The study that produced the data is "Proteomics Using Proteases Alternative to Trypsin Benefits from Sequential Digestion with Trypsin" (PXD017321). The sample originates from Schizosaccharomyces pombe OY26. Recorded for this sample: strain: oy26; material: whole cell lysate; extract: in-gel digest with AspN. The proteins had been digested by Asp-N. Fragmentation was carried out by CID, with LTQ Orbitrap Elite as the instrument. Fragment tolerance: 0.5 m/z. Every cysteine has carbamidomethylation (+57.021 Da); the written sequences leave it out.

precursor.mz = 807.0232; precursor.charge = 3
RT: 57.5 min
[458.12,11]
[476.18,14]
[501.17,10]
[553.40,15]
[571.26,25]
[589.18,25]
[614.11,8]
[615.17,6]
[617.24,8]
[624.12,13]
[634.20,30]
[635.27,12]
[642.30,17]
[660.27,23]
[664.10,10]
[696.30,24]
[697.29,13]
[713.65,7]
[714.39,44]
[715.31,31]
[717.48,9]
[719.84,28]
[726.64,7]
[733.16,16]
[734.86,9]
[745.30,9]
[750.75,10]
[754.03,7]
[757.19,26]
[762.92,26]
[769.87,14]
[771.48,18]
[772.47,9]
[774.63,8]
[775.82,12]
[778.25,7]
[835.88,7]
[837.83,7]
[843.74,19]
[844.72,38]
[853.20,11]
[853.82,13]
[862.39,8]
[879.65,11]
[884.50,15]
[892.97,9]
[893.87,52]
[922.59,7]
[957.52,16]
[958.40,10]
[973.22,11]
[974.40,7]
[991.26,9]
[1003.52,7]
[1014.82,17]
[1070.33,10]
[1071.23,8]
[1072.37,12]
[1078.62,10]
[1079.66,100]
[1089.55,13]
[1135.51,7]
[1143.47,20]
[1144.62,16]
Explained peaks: y_5 634.20; y_5 13C 635.27; b_6-H2O 696.30; b_6-H2O 13C 697.29; b_6 714.39; y_6 733.16; b_14^2 843.74; y_14^2 853.20; y_7 862.39; b_15-H2O^2 884.50; b_15^2 893.87; b_16^2 957.52; y_8 991.26; b_19^2 1143.47
Peptide matches:
- EVEKEVPEEEETEEVKNEED [99%]
Mods: none
Chemical formula: C99H155N23O47
Theoretical neutral mass: 2418.0446 Da
Bonds covered: 7 of 19
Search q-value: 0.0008
Protein match: Heat shock protein 90 homolog (swo1, P41887)
Position in protein: 213-232
Observed mass: 2418.048 Da